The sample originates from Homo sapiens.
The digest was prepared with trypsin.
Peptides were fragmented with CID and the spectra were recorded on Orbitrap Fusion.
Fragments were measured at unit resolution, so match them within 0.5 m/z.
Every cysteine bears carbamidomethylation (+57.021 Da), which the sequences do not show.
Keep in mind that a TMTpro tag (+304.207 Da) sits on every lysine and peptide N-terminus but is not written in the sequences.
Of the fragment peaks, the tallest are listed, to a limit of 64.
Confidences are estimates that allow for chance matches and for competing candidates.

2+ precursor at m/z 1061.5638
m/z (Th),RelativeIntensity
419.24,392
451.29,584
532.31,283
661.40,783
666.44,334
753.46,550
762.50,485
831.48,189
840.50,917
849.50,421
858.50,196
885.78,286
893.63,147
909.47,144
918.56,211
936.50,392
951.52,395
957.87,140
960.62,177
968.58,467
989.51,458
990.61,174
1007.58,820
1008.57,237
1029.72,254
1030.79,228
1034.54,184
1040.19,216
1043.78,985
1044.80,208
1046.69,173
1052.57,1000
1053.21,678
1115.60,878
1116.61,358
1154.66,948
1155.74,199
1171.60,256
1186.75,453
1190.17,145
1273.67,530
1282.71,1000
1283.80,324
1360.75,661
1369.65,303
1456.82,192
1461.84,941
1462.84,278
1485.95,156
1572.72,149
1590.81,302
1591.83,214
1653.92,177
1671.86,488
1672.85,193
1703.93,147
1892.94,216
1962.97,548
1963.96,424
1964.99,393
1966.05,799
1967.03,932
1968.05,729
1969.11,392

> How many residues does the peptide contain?
Peptide length = 14 residues.

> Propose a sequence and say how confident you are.
NLETSSAFQSSSQK
Certainty: 99%

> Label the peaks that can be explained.
1282.71 b9, 1052.57 prec-H2O++, 1154.66 b8, 1461.84 y11, 840.50 y5, 1115.60 y7, 1007.58 b7, 661.40 b3, 1360.75 y10, 451.29 y1, 753.46 y4, 1273.67 y9, 1671.86 b13, 762.50 b4, 968.58 y6, 1186.75 y8, 849.50 b5, 419.24 b1, 936.50 b6, 1116.61 y7 isotope, 666.44 y3, 1283.80 b9 isotope, 1369.65 b10, 1590.81 y12, 532.31 b2, 1462.84 y11 isotope, 1008.57 b7 isotope, 1591.83 y12 isotope, 918.56 b6-H2O, 1155.74 b8 isotope, 1672.85 b13 isotope, 1456.82 b11, 831.48 b5-H2O, 1653.92 b13-H2O, 1703.93 y13